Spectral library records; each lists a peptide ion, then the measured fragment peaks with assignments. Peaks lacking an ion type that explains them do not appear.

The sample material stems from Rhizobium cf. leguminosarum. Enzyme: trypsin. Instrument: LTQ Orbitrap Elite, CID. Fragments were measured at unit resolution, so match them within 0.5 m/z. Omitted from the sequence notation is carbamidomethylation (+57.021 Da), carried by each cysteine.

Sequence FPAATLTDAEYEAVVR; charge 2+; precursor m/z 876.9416
m/z:1578.71, abundance:4, ann:b15+
m/z:1509.64, abundance:12, ann:y14+ iso1
m/z:1508.59, abundance:14, ann:y14+
m/z:1438.55, abundance:14, ann:y13+ iso1
m/z:1437.56, abundance:16, ann:y13+
m/z:1367.50, abundance:27, ann:y12+ iso1
m/z:1366.54, abundance:35, ann:y12+
m/z:1309.44, abundance:7, ann:b12+
m/z:1266.49, abundance:22, ann:y11+ iso1
m/z:1265.47, abundance:32, ann:y11+
m/z:1153.37, abundance:55, ann:y10+ iso1
m/z:1152.39, abundance:100, ann:y10+
m/z:1134.37, abundance:6, ann:y10-H2O+
m/z:1052.36, abundance:21, ann:y9+ iso1
m/z:1051.37, abundance:52, ann:y9+
m/z:1033.40, abundance:6, ann:y9-H2O+
m/z:1018.28, abundance:4, ann:b10+ iso1
m/z:1017.36, abundance:8, ann:b10+
m/z:999.23, abundance:4, ann:b10-H2O+
m/z:937.35, abundance:15, ann:y8+ iso1
m/z:936.35, abundance:39, ann:y8+
m/z:867.84, abundance:33, ann:parent-H2O++
m/z:865.27, abundance:16, ann:y7+
m/z:818.18, abundance:6, ann:b8+ iso1
m/z:817.27, abundance:17, ann:b8+
m/z:803.76, abundance:18, ann:y15++
m/z:799.33, abundance:5, ann:b8-H2O+
m/z:737.19, abundance:12, ann:y6+ iso1
m/z:736.20, abundance:24, ann:y6+
m/z:702.22, abundance:7, ann:b7+
m/z:684.12, abundance:14, ann:b7-H2O+ or y12++
m/z:601.19, abundance:15, ann:b6+
m/z:583.18, abundance:14, ann:b6-H2O+
m/z:573.17, abundance:11, ann:y5+
m/z:556.26, abundance:5, ann:y5-NH3+
m/z:555.09, abundance:4, ann:y5-H2O+
m/z:470.09, abundance:8, ann:b5-H2O+
m/z:444.16, abundance:11, ann:y4+
m/z:386.91, abundance:6, ann:b4+
How sure: 0.99

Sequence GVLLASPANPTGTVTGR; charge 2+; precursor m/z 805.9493
m/z:1229.53, abundance:10, ann:y13+ iso1
m/z:1228.52, abundance:32, ann:y13+
m/z:1158.44, abundance:19, ann:y12+ iso1
m/z:1157.45, abundance:67, ann:y12+
m/z:1071.39, abundance:53, ann:y11+ iso1
m/z:1070.46, abundance:100, ann:y11+
m/z:902.34, abundance:16, ann:y9+
m/z:823.29, abundance:10, ann:b9+
m/z:796.68, abundance:22, ann:parent-H2O++
m/z:789.28, abundance:16, ann:y8+ iso1
m/z:788.28, abundance:76, ann:y8+
m/z:727.78, abundance:12, ann:y15++
m/z:691.27, abundance:9, ann:y7+
m/z:671.28, abundance:15, ann:y14++
m/z:541.17, abundance:25, ann:b6+
m/z:523.19, abundance:14, ann:b6-H2O+
m/z:513.16, abundance:8, ann:a6+
m/z:454.16, abundance:14, ann:b5+
m/z:383.02, abundance:8, ann:b4+
m/z:332.99, abundance:11, ann:y3+
m/z:269.92, abundance:8, ann:b3+
How sure: 0.99